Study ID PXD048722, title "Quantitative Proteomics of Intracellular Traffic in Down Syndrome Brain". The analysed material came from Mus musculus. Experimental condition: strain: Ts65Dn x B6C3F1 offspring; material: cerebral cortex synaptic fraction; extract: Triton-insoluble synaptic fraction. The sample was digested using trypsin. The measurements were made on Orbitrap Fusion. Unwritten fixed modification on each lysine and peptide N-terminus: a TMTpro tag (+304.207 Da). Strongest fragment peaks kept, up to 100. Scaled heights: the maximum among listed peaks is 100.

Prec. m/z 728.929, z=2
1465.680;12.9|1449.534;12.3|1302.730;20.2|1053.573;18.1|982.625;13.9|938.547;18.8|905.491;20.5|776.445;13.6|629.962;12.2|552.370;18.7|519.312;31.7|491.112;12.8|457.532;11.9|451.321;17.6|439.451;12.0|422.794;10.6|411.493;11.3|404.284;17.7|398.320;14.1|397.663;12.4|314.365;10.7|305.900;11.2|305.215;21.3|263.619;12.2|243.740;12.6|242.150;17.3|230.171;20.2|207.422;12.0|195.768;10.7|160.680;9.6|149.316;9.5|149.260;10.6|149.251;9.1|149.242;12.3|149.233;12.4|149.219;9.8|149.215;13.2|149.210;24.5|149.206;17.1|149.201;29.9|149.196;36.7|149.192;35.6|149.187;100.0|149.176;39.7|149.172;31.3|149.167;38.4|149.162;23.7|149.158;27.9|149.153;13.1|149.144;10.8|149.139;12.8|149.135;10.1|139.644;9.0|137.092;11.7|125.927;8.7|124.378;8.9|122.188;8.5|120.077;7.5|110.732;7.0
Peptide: VDDALTSK
Confidence in the match: favoured
Lower-ranked matches: VDDALSTK, outside chance
The order of two neighbouring residues is in doubt.
Measured neutral mass: 1455.843 Da
Fragment annotation, taking the likeliest candidate: 519.312 [b2], 305.215 [intact tag], 938.547 [y6], 1053.573 [y7], 404.284 [b1], 451.321 [y1]